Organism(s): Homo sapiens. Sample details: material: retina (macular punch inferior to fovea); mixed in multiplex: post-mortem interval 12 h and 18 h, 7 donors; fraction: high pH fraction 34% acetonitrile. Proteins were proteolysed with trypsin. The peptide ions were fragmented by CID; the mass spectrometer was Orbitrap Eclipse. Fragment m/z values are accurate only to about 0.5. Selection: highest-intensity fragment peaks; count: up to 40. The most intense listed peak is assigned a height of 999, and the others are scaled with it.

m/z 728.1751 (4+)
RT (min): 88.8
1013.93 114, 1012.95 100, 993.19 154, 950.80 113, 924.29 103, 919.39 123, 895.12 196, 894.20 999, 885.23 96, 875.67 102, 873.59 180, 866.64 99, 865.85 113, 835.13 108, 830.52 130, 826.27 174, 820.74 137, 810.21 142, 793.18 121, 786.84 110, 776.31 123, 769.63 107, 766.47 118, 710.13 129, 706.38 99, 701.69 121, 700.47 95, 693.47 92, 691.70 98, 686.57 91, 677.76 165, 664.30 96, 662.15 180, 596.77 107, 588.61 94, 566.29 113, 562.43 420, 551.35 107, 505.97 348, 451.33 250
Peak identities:
451.33 → y1 +K[TMTpro]
566.29 → y2 +D
766.47 → y4 +SL
810.21 → y12 2+
894.20 → y14 2+ +PA
950.80 → y15 2+ +L
873.59 → b6
505.97 → b7 2+ +H
562.43 → b8 2+ +L
835.13 → b13 2+
919.39 → b15 2+ +PA
Match: [TMTpro]-LVTLAAHLPAEFTPAVHASLDK[TMTpro]
How sure: probable
Other candidates: none found
Mods: a TMTpro tag on the N-terminus and a TMTpro tag on K22 | Calculated mass: 2908.6672 Da | Precursor mass error: +1.4 ppm | Explained intensity: 46% | Bonds covered: 9 of 21 | Termini: one end was not made by the enzyme